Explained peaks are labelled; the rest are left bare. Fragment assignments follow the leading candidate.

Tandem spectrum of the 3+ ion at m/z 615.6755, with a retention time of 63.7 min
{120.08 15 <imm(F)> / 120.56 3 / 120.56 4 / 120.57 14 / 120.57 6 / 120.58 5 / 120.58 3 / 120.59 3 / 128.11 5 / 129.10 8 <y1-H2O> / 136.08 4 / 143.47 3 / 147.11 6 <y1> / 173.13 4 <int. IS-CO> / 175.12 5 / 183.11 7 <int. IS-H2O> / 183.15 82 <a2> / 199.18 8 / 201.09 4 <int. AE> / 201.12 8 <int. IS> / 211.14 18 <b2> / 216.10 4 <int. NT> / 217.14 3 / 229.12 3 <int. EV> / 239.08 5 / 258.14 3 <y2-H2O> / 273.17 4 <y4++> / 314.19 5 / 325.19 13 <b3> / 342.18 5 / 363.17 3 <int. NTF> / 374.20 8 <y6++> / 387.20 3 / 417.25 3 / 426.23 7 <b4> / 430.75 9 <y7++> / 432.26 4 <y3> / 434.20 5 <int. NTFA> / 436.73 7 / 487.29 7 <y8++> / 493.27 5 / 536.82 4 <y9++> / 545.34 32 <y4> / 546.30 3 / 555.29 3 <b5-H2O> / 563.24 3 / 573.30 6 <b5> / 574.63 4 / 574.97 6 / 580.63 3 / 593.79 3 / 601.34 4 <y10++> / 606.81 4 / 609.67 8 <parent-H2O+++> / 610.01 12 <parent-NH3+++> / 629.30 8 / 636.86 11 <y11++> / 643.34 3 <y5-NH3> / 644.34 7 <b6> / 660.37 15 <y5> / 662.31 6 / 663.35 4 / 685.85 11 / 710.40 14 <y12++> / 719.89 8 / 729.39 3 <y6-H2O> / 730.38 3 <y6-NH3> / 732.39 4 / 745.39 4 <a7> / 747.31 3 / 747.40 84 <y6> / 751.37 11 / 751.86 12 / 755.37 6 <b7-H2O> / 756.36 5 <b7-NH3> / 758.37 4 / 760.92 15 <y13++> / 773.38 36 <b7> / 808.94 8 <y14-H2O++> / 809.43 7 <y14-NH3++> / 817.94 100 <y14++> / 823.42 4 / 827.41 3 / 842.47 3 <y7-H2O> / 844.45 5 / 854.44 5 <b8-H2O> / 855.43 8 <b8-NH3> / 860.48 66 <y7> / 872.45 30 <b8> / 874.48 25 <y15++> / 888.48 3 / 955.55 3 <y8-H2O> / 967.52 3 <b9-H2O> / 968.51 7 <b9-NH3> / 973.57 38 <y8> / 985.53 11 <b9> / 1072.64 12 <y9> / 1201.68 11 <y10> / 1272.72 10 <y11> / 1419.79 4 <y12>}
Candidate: PINTFAEVLISDLREK
ID confidence: confident
Close rivals: none
Modified residues: none
Molecular formula: C83H137N21O26
Calculated monoisotopic mass: 1844.0044 Da
Precursor error: +0.2 ppm
Intensity explained: 80%
Bonds covered: 14 of 15
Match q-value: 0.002
From protein: Condensin complex subunit capg-1 (capg-1, G5EFJ4)
Location: 452-467
Neutral mass: 1844.005 Da

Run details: In terms of species, the sample is from Caenorhabditis elegans. Sample conditions: treatment: BS3 cross-linking; dose: 0.5 mM BS3; extract: in-gel trypsin digest of cross-linked bands. The protein sample was treated with trypsin for digestion. These spectra were measured on Orbitrap Ascend.